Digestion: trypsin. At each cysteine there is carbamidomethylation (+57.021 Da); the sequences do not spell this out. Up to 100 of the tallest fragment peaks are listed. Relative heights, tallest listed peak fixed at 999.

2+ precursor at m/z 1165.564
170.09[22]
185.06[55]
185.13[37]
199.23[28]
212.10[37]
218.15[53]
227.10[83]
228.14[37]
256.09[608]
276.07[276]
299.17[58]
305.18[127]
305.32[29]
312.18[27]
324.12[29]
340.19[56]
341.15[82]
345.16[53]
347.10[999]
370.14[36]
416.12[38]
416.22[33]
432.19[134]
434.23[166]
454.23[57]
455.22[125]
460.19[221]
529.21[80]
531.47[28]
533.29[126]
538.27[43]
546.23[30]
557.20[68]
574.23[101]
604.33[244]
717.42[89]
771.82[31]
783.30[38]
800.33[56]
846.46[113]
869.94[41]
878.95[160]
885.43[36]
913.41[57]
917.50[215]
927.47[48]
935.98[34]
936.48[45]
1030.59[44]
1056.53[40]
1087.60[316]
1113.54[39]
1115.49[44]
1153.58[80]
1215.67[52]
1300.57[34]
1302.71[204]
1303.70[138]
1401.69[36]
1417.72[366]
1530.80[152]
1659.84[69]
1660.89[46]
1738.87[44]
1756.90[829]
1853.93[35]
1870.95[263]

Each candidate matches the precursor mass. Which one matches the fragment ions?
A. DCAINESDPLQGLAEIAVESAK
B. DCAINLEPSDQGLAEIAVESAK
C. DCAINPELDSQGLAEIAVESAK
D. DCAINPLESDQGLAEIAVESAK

The peptide is DCAINPELDSQGLAEIAVESAK (C). The b and y ions that match come to 19 for A, 21 for B, 24 for C and 22 for D.

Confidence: 99%
Fragment annotation: b3 347.10 | y17 1756.90 | y14 1417.72 | y11 1087.60 | b2 276.07 | y18 1870.95 | y6 604.33 | b4 460.19 | y9 917.50 | y4 434.23 | y17++ 878.95 | y15 1530.80 | a4 432.19 | y3 305.18 | y5 533.29 | internal PELD 455.22 | y8 846.46 | b5 574.23 | y7 717.42 | internal PE 227.10 | internal NPE 341.15 | y16 1659.84 | b5-NH3 557.20 | internal AIN 299.17 | internal INPE 454.23 | b8 913.41 | b7 800.33 | internal PEL 340.19 | internal CAI 345.16 | y2 218.15 | y12 1215.67 | y18-NH3++ 927.47 | y18++ 13C 936.48 | y10 1030.59 | y17-H2O 1738.87 | y17-H2O++ 869.94 | b7-NH3 783.30 | internal IN 228.14 | internal NP 212.10 | internal AI 185.13 | y18-NH3 1853.93 | y18++ 935.98 | y4-H2O 416.22